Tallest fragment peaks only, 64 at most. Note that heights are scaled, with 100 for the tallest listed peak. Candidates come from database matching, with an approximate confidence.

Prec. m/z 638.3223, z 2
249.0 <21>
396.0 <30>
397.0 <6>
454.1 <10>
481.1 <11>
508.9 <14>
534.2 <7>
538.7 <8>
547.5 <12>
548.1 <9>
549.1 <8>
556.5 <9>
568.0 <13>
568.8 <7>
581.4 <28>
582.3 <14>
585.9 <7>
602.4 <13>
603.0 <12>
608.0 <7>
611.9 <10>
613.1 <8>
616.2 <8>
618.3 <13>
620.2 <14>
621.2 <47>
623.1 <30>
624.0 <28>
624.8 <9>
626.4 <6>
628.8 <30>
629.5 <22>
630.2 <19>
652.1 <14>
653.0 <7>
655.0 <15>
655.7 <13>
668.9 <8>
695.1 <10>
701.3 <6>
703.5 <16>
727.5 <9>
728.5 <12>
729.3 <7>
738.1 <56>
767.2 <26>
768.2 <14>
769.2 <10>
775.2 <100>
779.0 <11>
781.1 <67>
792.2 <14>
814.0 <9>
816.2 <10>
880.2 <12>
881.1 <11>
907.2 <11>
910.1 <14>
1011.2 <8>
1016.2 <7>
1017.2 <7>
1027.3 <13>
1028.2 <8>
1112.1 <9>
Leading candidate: (pyro)-QHFLDASIAYK
How sure: very strong
Alternatives: none
Modified residues: cyclisation to pyroglutamate on the N-terminus
Precursor error: +0.4 ppm
Bonds covered: 5 of 10
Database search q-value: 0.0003
Neutral mass: 1274.630 Da
Residues the ladder does not order: Q1-H2, S7-K11
Fragment assignments: 249.0 (b2), 396.0 (b3), 397.0 (b3 M+1), 481.1 (a4), 508.9 (b4), 652.1 (y6), 653.0 (y6 M+1), 695.1 (b6), 767.2 (y7), 768.2 (y7 M+1), 880.2 (y8), 1027.3 (y9), 1028.2 (y9 M+1)

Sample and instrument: Enzymatic digestion was performed using trypsin. Fragmentation technique: CID. Fragment masses are of low resolution, good to about 0.5 m/z.